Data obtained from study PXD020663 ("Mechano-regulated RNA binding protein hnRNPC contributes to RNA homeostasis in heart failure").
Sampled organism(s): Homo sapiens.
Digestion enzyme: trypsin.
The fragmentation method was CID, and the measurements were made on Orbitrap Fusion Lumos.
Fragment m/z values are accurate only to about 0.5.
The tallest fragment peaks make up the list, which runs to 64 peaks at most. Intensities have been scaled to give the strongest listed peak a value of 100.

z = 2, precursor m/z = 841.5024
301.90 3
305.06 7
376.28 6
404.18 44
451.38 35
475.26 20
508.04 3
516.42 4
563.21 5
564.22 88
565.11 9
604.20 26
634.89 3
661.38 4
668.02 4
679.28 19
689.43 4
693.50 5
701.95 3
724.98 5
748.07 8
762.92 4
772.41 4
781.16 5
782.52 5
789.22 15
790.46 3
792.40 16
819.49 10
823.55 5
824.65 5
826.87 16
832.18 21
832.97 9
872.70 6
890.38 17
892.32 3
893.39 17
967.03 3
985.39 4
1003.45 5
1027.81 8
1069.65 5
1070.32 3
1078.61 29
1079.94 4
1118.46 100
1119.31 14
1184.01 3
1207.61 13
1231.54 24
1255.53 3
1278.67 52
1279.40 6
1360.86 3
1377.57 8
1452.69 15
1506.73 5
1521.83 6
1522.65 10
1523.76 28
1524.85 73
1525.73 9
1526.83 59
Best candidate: [TMTpro]-VAEGQTLDLK[TMTpro]
Confidence: 0.99
Mods: a TMTpro tag on the N-terminus and a TMTpro tag on K10
Chemical formula: C62[13C]14H130N14[15N]4O23
Calculated mass: 1680.9907 Da
Error: -0.3 ppm
Intensity explained: 60%
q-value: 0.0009
Species: Homo sapiens
Precursor neutral mass: 1680.990 Da
Order not shown by the fragments: G4-Q5
Peak assignments: b8 1118.46, y2 564.22, y9 1278.67, b1 404.18, y1 451.38, y7 1078.61, b3 604.20, b9 1231.54, parent-H2O 2+ 832.18, b2 475.26, y3 679.28, y5 893.39, b6 890.38, y4 792.40, b5 789.22, b8 isotope 1119.31, y8 1207.61, y2 isotope 565.11, a1 376.28, b5-NH3 772.41, b7-H2O 985.39